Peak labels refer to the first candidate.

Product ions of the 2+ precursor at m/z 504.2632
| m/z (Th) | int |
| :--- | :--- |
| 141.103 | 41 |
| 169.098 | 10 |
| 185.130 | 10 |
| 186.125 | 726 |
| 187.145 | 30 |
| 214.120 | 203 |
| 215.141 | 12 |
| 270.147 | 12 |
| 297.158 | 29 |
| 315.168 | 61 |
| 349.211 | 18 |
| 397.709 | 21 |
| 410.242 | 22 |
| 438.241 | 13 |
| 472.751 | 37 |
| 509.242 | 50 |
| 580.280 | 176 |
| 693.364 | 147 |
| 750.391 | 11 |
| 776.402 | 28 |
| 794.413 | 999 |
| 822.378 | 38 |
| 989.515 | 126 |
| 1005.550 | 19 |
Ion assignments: IA internal 185.13 | a2 186.13 | TI-CO internal 187.15 | b2 214.12 | TI internal 215.14 | b3-H2O 297.16 | b3 315.17 | y3 349.21 | y7^2 397.71 | b4-H2O 410.24 | y8-H2O^2 438.24 | y4 509.24 | y5 580.28 | y6 693.36 | y7-H2O 776.40 | y7 794.41
Suggested sequence: (+57.02)-GVTIAC(+57.02)TTK
Assignment confidence: moderate, 65%
Alternative assignments: n/a

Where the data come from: The biological source of the sample is Diplonema papillatum. Sample conditions: strain: ATCC 50162; material: cells; medium: ocean salt medium with 1% horse serum and 0.04% yeast extract; time: late exponential phase. Proteins were digested with trypsin. Instrument of acquisition: LTQ Orbitrap Elite. Fragments with a clear isotope pattern were recalculated as singly charged ions.